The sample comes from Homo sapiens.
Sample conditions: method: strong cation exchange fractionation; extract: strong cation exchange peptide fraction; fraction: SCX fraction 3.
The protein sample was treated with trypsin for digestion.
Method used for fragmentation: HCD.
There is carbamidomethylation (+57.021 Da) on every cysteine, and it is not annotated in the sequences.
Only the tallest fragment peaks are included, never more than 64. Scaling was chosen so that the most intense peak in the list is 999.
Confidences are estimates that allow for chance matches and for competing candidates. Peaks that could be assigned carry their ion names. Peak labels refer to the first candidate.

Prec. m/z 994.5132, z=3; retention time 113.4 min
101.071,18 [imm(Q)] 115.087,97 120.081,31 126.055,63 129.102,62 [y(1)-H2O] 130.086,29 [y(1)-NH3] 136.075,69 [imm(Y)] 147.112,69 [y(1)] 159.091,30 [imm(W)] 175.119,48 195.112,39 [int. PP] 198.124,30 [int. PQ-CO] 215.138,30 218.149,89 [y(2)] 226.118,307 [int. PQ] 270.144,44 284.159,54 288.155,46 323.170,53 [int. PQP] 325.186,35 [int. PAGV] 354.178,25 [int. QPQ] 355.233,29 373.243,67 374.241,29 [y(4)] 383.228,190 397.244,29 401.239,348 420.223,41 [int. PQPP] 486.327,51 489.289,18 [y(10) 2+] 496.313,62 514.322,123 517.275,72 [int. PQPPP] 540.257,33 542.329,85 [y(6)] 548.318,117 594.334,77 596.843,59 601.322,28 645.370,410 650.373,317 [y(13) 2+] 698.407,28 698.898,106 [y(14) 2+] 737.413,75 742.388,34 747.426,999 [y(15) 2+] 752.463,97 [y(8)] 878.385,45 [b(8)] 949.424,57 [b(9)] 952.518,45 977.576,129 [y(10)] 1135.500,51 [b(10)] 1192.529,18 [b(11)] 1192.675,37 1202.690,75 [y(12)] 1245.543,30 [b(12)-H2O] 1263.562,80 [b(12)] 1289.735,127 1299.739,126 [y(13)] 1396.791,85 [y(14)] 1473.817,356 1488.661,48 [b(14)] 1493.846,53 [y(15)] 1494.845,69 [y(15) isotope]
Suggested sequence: YAGEESLQAWGAPQPPPPQPQPLPAGVAK [99%]
Mods: none | Monoisotopic mass: 2980.5083 Da | Intensity explained: 56% | Source protein: Retinoic acid-induced protein 1 (RAI1, Q7Z5J4) | Location: 112-140 | Species: Homo sapiens | Observed mass: 2980.518 Da | Residues the ladder does not order: Y1-Q8, P13-Q14, P18-Q19, P20-Q21, P22-L23, P24-A25, G26-V27